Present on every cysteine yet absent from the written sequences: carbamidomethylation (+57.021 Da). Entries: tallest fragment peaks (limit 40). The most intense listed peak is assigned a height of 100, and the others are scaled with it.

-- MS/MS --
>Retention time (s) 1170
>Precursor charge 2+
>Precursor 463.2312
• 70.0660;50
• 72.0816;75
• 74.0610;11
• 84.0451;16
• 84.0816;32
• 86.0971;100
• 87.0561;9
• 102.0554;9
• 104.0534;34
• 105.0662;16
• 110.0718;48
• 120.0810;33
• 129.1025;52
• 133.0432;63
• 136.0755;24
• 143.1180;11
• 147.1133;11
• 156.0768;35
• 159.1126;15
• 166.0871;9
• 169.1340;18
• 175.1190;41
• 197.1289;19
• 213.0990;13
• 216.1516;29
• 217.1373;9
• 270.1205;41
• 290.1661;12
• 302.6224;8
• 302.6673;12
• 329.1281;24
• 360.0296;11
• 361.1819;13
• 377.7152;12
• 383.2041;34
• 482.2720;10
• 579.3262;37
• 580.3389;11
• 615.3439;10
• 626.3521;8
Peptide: VSCPVIGGH
Probability: 99%
Modified residues: only the fixed ones
Formula: C39H64N12O12S
Share of listed intensity explained: 58%
Bond coverage: 6 of 8
Measured neutral mass: 924.448 Da
Order not shown by the fragments: V1-C3
Assigned peaks: 156.08 [y1]; 213.10 [y2]; 270.12 [y3]; 383.20 [y4]; 482.27 [y5]; 579.33 [y6]; 290.17 [y6++]; 329.13 [b3-H2O]; 159.11 [a2]; 169.13 [internal PV-CO]; 197.13 [internal PV]; 70.07 [imm. P]; 72.08 [imm. V]; 86.10 [imm. L/I]; 110.07 [imm. H]; 133.04 [imm. C(cam)]

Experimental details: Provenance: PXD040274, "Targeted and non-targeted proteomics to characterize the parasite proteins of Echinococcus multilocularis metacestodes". The sample derives from Echinococcus multilocularis. Conditions of this sample: material: metacestode vesicle tissue; method: nanoLC C18, Q Exactive, data-dependent label-free. The peptides come from proteins digested with trypsin. Fragmentation used: HCD.